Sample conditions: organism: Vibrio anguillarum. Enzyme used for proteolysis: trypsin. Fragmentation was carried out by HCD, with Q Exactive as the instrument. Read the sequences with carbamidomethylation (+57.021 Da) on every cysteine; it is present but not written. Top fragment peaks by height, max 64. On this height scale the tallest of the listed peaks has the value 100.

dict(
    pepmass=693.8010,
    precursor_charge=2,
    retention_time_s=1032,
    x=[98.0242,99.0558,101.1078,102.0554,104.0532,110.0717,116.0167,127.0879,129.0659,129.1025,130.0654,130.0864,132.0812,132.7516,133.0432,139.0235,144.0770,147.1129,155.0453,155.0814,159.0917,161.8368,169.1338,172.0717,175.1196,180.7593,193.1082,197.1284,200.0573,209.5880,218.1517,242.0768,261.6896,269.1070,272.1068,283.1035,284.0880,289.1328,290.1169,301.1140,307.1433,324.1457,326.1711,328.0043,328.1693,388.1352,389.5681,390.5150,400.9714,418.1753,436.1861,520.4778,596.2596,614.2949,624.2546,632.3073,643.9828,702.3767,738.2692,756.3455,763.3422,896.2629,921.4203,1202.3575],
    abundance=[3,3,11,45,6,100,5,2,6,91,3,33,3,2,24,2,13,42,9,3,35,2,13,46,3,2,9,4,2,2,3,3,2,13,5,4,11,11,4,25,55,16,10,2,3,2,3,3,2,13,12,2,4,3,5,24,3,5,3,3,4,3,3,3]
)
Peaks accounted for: 147.1129 y1, 307.1433 y2, 436.1861 y3, 632.3073 y5, 763.3422 y6, 172.0717 b2, 301.1140 b3, 624.2546 b5, 129.1025 y1-H2O, 130.0864 y1-NH3, 289.1328 y2-H2O, 290.1169 y2-NH3, 418.1753 y3-H2O, 614.2949 y5-H2O, 155.0453 b2-NH3, 283.1035 b3-H2O, 284.0880 b3-NH3, 738.2692 b6-NH3, 144.0770 a2, 596.2596 a5, 169.1338 internal-PV-CO, 197.1284 internal-PV, 269.1070 internal-HM, 324.1457 internal-WH, 326.1711 internal-PVE, 328.1693 internal-MPV, 101.1078 imm. K, 102.0554 imm. E, 104.0532 imm. M, 110.0717 imm. H, 133.0432 imm. C(cam), 159.0917 imm. W
Peptide: NGEWHMPVECK
Posterior probability: 99%
Modifications: only the fixed ones; Elemental formula: C59H87N17O18S2; Error: +1.3 ppm; Matched intensity: 87%; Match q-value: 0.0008; Observed mass: 1385.587 Da